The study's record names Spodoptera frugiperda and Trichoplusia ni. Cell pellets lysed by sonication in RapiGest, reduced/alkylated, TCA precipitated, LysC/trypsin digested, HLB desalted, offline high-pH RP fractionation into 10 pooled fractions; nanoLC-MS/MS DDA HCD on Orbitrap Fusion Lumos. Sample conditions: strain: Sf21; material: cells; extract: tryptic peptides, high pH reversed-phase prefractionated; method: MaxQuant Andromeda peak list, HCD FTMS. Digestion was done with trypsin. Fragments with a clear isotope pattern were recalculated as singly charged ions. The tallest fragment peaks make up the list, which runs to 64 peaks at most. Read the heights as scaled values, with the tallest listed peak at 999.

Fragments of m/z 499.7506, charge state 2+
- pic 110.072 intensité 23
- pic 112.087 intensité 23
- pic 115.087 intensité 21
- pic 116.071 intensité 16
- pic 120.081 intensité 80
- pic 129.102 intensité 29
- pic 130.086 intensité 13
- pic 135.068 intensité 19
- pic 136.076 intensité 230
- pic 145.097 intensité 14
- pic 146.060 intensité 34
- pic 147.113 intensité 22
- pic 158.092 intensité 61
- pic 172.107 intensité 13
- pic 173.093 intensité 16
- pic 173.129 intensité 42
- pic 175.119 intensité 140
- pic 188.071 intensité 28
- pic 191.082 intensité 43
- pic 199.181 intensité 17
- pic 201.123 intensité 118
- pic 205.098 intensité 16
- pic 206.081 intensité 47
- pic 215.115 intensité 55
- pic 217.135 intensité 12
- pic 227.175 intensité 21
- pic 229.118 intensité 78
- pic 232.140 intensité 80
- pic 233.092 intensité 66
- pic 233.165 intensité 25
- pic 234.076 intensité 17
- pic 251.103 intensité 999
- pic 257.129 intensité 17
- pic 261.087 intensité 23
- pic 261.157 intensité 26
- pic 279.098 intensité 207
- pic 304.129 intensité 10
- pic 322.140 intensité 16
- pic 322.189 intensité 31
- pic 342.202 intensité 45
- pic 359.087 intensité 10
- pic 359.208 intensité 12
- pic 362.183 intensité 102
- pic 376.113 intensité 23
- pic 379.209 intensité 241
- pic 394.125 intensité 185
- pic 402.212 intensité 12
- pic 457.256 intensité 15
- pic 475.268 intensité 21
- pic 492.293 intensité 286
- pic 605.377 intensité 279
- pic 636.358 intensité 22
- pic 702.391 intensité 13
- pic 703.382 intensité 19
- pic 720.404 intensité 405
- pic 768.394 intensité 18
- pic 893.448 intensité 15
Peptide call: DYDLLFGR (almost certain)
Modifications: none
Elemental formula: C46H67N11O14
Error: -0.2 ppm
Share of listed intensity explained: 84%
Cleavages seen: 6 of 7
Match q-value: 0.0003
Neutral mass: 997.487 Da
Residues whose order the peaks leave open: D1-Y2
Peak annotations: 175.119 is y(1) | 232.140 is y(2) | 379.209 is y(3) | 492.293 is y(4) | 605.377 is y(5) | 720.404 is y(6) | 279.098 is b(2) | 394.125 is b(3) | 158.092 is y(1)-NH3 | 215.115 is y(2)-NH3 | 362.183 is y(3)-NH3 | 475.268 is y(4)-NH3 | 702.391 is y(6)-H2O | 703.382 is y(6)-NH3 | 261.087 is b(2)-H2O | 376.113 is b(3)-H2O | 251.103 is a(2) | 199.181 is internal LL-CO | 201.123 is internal DL-CO | 205.098 is internal FG | 227.175 is internal LL | 229.118 is internal DL | 342.202 is internal DLL | 112.087 is immonium R-NH3 | 120.081 is immonium F | 136.076 is immonium Y